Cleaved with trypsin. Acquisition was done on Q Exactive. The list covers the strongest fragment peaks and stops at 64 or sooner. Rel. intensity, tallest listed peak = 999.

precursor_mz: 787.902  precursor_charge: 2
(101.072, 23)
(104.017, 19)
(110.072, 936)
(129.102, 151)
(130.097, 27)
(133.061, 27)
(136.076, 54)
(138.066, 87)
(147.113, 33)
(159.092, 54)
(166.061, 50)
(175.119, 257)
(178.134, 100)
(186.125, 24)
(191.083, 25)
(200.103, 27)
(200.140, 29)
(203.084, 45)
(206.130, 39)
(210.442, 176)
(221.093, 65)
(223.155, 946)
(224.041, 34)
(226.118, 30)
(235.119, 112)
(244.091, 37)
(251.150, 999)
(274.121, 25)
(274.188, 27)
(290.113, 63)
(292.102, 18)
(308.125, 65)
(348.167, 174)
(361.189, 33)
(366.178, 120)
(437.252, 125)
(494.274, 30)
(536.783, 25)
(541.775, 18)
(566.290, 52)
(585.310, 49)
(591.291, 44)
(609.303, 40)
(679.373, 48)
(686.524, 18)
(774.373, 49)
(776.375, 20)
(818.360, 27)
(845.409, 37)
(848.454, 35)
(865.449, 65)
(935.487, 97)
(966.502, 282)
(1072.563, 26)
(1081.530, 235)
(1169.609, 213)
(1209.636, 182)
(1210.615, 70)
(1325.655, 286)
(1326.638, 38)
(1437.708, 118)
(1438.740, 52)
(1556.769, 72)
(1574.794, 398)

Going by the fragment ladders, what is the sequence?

Precursor m/z 787.902, charge 2+, neutral mass 1573.789 Da.

Reading from the C-terminal end, the y series starts at water plus a proton (19.018):
y1 175.119: +156.101 = R
y2 274.188: +99.069 = V
y3 437.252: +163.064 = Y
y4 566.290: +129.038 = E
y5 679.373: +113.083 = L/I
y6 865.449: +186.076 = W
y7 966.502: +101.053 = T
y8 1081.530: +115.028 = D
y9 1209.636: +128.106 = K
Difference between MH+ and the last y ion: 365.16 = a gap (residues unknown)

Beginning at a proton (1.007), read the b ions from the N-terminus:
b2 251.150: +250.143 = maybe H + L/I; order not shown
b3 366.178: +115.028 = D
b4 494.274: +128.096 = K
b5 609.303: +115.029 = D

These singly charged ions give only part of the sequence: [250.143 Da]DKDTWLEYVR. Each L may be isoleucine.

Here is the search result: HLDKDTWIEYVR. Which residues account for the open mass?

HL weighs 250.143, for the gap of 250.143.
The peptide's calculated mass is 1573.789 Da.

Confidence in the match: secure
Explained peaks: y1 175.119, y2 274.188, y3 437.252, y4 566.290, y5 679.373, y6 865.449, y7 966.502, y8 1081.530, y9 1209.636, b2 251.150, b3 366.178, b4 494.274, b5 609.303, b3-H2O 348.167, b5-H2O 591.291, a2 223.155, precursor 1574.794, immonium H 110.072, immonium Y 136.076, immonium W 159.092